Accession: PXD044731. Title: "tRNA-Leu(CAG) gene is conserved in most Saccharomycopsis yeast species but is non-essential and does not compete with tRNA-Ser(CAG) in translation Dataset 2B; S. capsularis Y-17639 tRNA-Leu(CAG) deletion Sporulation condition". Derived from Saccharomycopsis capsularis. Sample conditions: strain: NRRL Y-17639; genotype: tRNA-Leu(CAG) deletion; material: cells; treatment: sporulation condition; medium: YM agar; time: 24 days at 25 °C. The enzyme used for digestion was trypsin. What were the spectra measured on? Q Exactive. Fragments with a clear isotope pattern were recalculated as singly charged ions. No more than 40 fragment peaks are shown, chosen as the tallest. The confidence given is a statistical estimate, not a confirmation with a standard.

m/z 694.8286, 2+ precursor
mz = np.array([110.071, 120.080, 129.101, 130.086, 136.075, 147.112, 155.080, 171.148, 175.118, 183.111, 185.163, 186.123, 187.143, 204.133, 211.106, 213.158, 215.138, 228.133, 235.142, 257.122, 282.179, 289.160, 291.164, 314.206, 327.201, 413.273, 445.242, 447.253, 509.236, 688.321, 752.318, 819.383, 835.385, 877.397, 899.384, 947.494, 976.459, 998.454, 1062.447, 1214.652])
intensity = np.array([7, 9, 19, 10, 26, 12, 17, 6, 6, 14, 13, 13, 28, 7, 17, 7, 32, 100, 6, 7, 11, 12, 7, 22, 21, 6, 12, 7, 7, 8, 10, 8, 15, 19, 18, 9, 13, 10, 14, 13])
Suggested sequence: LNVYFNEAM[Oxidation]SGK
P(correct): 99%
Alternative assignments: -
Mods: oxidation on M9 | Molecular formula: C61H93N15O20S | Monoisotopic mass: 1387.6442 Da | Error: -1.1 ppm | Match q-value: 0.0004 | Order taken from the database: L1-N2, N6-E7, A8-M9
Identified fragments:
120.080 → imm(F)
129.101 → y1-H2O
130.086 → y1-NH3
136.075 → imm(Y)
147.112 → y1
186.123 → y2-H2O
204.133 → y2
211.106 → b2-NH3
228.133 → b2
291.164 → y3
327.201 → b3
509.236 → y5
688.321 → y7-CH4SO
752.318 → y7
835.385 → y8-CH4SO
899.384 → y8
998.454 → y9-CH4SO
1062.447 → y9